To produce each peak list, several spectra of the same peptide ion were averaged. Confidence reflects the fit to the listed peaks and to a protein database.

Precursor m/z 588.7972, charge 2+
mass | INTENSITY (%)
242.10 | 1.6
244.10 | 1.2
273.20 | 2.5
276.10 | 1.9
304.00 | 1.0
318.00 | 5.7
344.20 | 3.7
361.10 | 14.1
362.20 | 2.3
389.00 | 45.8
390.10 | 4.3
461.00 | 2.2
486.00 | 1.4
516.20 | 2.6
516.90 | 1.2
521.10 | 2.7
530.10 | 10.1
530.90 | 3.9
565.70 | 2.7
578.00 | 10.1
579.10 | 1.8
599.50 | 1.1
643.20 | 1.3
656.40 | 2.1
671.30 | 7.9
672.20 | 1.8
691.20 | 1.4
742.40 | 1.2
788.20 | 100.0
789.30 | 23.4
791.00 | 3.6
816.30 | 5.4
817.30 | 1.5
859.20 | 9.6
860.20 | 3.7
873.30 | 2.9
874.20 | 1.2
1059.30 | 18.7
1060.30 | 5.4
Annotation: 304.00 (y_2+), 521.10 (y_4+), 578.00 (y_5+), 788.20 (y_7+), 859.20 (y_8+), 318.00 (b_3+), 389.00 (b_4+), 656.40 (b_7+), 816.30 (b_8+), 873.30 (b_9+), 1059.30 (b_10+), 361.10 (y_3+ or a_4+), 390.10 (b_4+ M+1), 579.10 (y_5+ M+1), 789.30 (y_7+ M+1), 817.30 (b_8+ M+1), 860.20 (y_8+ M+1), 874.20 (b_9+ M+1), 1060.30 (b_10+ M+1)
Proposed peptides:
#1 FGLAPLGC[Carbamidomethyl]GWV, 99%
Chemical formula: C56H81N13O13S | Calculated mass: 1175.5798 Da | Share of listed intensity explained: 82% | Cleavages seen: 7 of 10

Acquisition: In terms of species, the sample is from Escherichia coli. MS/MS fragmentation: CID. Fragment tolerance: 0.5 m/z.